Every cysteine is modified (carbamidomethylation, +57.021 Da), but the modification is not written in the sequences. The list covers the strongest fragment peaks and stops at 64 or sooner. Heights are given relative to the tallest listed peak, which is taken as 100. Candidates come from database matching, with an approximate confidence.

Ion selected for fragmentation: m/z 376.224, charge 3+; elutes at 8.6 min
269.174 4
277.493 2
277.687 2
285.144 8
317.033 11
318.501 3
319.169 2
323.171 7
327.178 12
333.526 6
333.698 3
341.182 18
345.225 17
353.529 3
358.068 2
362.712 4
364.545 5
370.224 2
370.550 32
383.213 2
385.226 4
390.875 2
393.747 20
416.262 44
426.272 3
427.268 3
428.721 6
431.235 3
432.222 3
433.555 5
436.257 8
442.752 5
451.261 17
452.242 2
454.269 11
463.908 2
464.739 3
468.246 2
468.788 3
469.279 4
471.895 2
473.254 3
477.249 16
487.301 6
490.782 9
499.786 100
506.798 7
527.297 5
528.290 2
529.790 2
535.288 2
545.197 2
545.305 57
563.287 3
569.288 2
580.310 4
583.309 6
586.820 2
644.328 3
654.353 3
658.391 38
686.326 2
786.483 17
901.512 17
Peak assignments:
ion	m/z
b3-18	323.171
y9(3+)	333.526
b3	341.182
y3	345.225
parent-18(3+)	370.224
parent-17(3+)	370.550
b7-17(2+)	383.213
y7(2+)	393.747
y4	416.262
y8(2+)	451.261
internal PDKL	454.269
b4	469.279
y9-18(2+)	490.782
y9(2+)	499.786
y5-18	527.297
y5	545.305
internal PDKLE	583.309
y6	658.391
y7	786.483
y8	901.512
Peptide: KPDKLEAVAR
How sure: 0.99
Other possibilities: none
Modified residues: none
Calculated mass: 1125.6506 Da
Bond coverage: 7 of 9
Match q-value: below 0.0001
Source protein: Peroxisomal trans-2-enoyl-CoA reductase (MXAN_0078, Q1DG62)
Residues: 47-56
Protein's organism: Myxococcus xanthus
Observed mass: 1125.650 Da

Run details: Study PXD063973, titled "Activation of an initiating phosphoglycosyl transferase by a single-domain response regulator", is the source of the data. Organism(s): Myxococcus xanthus DK 1622. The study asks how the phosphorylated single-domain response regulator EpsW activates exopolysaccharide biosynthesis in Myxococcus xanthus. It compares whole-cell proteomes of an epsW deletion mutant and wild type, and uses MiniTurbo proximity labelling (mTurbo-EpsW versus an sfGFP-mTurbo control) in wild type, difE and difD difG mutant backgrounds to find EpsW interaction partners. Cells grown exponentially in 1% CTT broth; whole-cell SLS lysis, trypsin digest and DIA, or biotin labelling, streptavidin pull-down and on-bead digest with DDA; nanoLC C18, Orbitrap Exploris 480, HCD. Sample details: strain: DK1622 background; material: cells. Protein cleavage by trypsin. Instrument = Orbitrap Exploris 480; fragmentation = HCD.